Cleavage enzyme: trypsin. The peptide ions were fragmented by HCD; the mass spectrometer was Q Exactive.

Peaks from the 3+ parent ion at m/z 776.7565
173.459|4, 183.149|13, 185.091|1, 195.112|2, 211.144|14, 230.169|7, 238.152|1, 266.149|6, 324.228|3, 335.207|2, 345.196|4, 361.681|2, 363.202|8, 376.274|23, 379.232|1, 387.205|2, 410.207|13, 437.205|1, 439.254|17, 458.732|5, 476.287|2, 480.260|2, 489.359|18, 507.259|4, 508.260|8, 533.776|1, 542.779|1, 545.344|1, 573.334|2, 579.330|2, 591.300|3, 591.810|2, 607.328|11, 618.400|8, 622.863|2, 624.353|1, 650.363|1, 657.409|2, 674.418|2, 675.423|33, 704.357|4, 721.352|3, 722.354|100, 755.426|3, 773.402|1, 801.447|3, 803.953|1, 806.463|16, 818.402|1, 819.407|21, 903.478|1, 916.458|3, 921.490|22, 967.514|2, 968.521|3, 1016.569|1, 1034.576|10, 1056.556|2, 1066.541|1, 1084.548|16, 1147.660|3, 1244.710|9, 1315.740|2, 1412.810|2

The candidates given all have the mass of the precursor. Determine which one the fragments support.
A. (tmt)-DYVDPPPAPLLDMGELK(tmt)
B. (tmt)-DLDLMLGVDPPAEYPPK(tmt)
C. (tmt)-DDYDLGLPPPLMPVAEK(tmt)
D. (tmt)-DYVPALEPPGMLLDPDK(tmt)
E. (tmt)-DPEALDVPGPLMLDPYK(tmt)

Final answer: A, (tmt)-DYVDPPPAPLLDMGELK(tmt). Number of matched b and y ions: 21 for A, 2 for B, 3 for C, 4 for D and 4 for E.

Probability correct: 99%
Peak labels:
722.354  b4
675.423  y4
376.274  y1
921.490  y6
819.407  b5
489.359  y2
439.254  internal PLLD
1084.548  b8
806.463  y5
211.144  internal PL
183.149  internal PL-CO
607.328  b3
1034.576  y7
1244.710  y9
618.400  y3
363.202  internal PPPA
508.260  b2
230.169  cleaved tag
266.149  internal PPA
345.196  b1
324.228  internal PLL
1147.660  y8
916.458  b6
755.426  y12++
480.260  a2
622.863  y9++
573.334  internal PPPAPL
1412.810  y11
1056.556  a8
579.330  a3
195.112  internal PP
1315.740  y10
476.287  internal PPAPL
657.409  y4-H2O
1066.541  b8-H2O
903.478  y6-H2O
379.232  internal PAPL
1016.569  y7-H2O
803.953  y13++